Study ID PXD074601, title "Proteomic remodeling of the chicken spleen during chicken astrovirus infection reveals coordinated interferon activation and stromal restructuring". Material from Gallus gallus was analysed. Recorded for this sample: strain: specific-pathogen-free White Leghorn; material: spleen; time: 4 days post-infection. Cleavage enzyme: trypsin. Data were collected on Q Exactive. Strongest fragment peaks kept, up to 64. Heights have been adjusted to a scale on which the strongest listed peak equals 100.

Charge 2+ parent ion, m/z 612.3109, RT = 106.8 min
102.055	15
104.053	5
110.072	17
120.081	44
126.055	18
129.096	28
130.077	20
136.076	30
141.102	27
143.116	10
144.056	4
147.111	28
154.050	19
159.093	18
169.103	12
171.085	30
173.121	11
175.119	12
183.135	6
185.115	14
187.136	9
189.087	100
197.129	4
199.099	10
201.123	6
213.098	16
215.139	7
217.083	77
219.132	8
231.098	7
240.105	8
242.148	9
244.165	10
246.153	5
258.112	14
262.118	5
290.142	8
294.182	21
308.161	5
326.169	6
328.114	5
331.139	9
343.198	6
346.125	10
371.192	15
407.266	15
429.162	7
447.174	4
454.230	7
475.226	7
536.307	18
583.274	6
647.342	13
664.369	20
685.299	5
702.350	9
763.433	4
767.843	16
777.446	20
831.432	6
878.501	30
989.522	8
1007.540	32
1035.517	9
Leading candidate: SEETLQELFK
Est. probability: 99%
Modified residues: none | Intensity explained: 52% | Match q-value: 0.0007 | Protein's organism: Gallus gallus | Observed mass: 1222.607 Da | Specificity: one end was not made by the enzyme | Order not fixed by the main ion series: S1-E2
Annotated peaks: y1 (147.11), y2 (294.18), y3 (407.27), y4 (536.31), y5 (664.37), y6 (777.45), y7 (878.50), y8 (1007.54), b2 (217.08), b3 (346.13), b4 (447.17), y5-NH3 (647.34), y8-H2O (989.52), b3-H2O (328.11), b4-H2O (429.16), a2 (189.09), int. TL-H2O (197.13), int. TL (215.14), int. ET (231.10), int. LQ (242.15), int. TLQ (343.20), int. LQE (371.19), immonium E (102.06), immonium F (120.08)